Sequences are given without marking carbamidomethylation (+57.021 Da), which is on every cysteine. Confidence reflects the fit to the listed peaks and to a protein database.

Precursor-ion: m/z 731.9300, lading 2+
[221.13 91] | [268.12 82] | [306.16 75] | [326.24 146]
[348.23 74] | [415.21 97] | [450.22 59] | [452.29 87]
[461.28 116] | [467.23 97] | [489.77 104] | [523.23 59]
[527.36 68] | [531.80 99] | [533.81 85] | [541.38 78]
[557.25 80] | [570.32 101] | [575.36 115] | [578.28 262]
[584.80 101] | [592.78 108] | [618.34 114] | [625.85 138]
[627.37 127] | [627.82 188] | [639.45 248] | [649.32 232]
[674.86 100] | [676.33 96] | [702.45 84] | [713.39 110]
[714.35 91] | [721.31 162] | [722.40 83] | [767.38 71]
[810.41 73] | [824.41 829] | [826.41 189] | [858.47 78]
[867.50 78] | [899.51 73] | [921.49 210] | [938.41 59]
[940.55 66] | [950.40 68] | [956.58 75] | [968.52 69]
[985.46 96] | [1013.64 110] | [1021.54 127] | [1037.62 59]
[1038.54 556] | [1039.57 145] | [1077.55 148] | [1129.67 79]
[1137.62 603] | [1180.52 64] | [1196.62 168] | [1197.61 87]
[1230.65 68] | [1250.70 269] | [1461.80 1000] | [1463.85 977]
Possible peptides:
- LVIVK(hib)FVQDTSK, 0.90
Elemental formula: C68H115N15O20; Matched intensity: 33%; Bonds covered: 6 of 11; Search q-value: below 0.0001; Source protein: Tensin-3 (Tns3, Q5SSZ5); Position in protein: 1154-1165; Organism: Mus musculus; Measured neutral mass: 1461.845 Da
Fragment ions:
326.24 b3
450.22 y4
461.28 int VK(hib)F
578.28 y5
625.85 y10^2
639.45 b5
824.41 y7
1013.64 b8
1021.54 y8-NH3
1038.54 y8
1137.62 y9
1250.70 y10

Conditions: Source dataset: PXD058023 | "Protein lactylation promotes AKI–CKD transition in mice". Sampled organism(s): Mus musculus. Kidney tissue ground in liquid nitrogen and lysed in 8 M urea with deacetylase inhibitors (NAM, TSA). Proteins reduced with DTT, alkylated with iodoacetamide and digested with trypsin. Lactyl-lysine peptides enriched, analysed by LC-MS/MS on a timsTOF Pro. Experimental condition: material: kidney. Enzyme: trypsin. For these measurements the instrument was timsTOF Pro. Processing: isotope clusters collapsed and converted to charge 1; other peaks left as measured.